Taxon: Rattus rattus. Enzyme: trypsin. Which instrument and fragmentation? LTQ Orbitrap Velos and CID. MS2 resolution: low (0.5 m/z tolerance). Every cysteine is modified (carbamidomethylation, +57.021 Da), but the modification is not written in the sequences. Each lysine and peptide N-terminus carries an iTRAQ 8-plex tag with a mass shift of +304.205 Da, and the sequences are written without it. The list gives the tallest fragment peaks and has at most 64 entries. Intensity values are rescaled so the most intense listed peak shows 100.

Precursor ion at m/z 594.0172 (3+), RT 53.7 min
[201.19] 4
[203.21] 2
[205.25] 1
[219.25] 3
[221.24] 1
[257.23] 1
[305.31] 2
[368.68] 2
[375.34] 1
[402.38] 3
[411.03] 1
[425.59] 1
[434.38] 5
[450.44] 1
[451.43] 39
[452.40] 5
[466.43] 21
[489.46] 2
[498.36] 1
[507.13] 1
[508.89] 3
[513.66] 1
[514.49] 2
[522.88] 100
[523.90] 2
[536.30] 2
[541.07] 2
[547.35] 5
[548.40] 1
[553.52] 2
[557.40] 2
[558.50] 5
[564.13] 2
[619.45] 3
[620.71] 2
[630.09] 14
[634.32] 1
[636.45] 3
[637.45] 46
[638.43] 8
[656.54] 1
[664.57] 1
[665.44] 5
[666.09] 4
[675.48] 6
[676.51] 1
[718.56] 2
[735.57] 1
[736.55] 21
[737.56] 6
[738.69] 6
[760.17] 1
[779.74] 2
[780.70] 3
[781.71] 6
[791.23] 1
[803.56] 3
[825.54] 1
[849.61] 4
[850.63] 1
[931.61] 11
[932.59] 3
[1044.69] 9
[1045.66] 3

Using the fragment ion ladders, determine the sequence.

Precursor m/z 594.0172 at 3+ works out to 1779.030 Da neutral mass.

y series from the C-terminal end, starting value H2O + H+ (19.018):
y1 451.43: +432.41 = K(+304.21)
y 637.45: +186.02 = a gap that fits W, or A + D, or E + G, or S + V (order open)
y 736.55: +99.10 = V
y 849.61: +113.06 = L/I
Gap between the last y ion and the whole peptide (MH+): 930.43 = an unresolved gap

b ladder from the N-terminus, baseline proton = 1.007:
b2 547.35: +546.34 = a gap that fits E + L/I, or N + Q, after taking off the terminal +304.21 (order open)
b3 675.48: +128.13 = Q
b4 803.56: +128.08 = Q
b5 931.61: +128.05 = Q
b6 1044.69: +113.08 = L/I

Together the steps give <gap 546.34>QQQLV<gap 186.02>K, with each open stretch written as its mass. I and L are not distinguished.

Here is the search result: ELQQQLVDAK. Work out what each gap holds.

546.34 Da is [iTRAQ8plex]-EL, whose residues add up to 546.332.
186.02 Da is DA, whose residues add up to 186.064.
Peptide mass: 1779.035 Da (calculated).

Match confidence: near certain, 99%
Explained peaks: 451.43: y1; 637.45: y3; 736.55: y4; 849.61: y5; 547.35: b2; 675.48: b3; 803.56: b4; 931.61: b5; 466.43: b5++; 1044.69: b6; 522.88: b6++; 630.09: b8++; 619.45: y3-H2O; 718.56: y4-H2O; 452.40: y1 isotope; 548.40: b2 isotope; 638.43: y3 isotope; 676.51: b3 isotope; 737.56: y4 isotope; 850.63: y5 isotope; 932.59: b5 isotope; 1045.66: b6 isotope